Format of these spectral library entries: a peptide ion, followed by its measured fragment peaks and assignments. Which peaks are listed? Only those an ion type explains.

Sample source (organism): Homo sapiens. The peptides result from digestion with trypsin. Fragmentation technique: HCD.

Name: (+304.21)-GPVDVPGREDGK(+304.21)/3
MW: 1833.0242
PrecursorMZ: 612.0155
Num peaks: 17
305.215 14 cleaved tag
312.155 5 int PVD
362.237 20 b1
451.321 10 y1
508.343 27 y2
530.363 6 a3
531.797 10 y7^2
558.359 9 b3
581.331 84 y8^2
623.370 9 y3
663.853 21 b10^2
673.385 100 b4
736.905 9 y11^2
752.411 9 y4
772.454 21 b5
1045.564 9 y7-NH3
1161.654 5 y8
Confidence in the match: confident